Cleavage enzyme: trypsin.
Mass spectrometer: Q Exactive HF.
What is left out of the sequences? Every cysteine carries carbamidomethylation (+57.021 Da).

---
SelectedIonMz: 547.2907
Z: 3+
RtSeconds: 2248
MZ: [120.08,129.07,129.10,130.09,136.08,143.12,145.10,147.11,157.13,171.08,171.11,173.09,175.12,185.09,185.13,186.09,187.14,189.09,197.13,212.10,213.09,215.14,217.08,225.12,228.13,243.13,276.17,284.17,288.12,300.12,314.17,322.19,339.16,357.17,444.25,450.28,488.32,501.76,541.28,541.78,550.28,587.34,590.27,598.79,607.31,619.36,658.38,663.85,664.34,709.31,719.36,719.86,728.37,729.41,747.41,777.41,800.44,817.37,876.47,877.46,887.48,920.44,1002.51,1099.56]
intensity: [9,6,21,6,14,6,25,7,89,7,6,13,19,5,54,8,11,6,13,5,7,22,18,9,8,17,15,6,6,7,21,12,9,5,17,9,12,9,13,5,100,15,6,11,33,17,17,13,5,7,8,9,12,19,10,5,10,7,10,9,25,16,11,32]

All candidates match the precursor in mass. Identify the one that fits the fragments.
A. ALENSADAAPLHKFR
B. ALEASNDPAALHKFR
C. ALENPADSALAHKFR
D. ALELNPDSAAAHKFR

(D)
Looking at matched b and y ions, we get 8 for A, 8 for B, 9 for C and 18 for D.

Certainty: almost certain
Assignments: 175.12 y1 | 322.19 y2 | 450.28 y3 | 587.34 y4 | 658.38 y5 | 729.41 y6 | 800.44 y7 | 887.48 y8 | 444.25 y8(2+) | 1002.51 y9 | 501.76 y9(2+) | 1099.56 y10 | 550.28 y10(2+) | 607.31 y11(2+) | 663.85 y12(2+) | 728.37 y13(2+) | 185.13 b2 | 314.17 b3 | 598.79 y11-17(2+) | 719.36 y13-18(2+) | 719.86 y13-17(2+) | 157.13 a2 | 541.28 precursor-18(3+) | 185.09 int(PD-28) | 212.10 int(NP) | 213.09 int(PD) | 215.14 int(LE-28) | 225.12 int(LE-18) | 228.13 int(LN) | 243.13 int(LE) | 300.12 int(PDS) | 339.16 int(ELN-18) | 357.17 int(ELN) | 120.08 imm F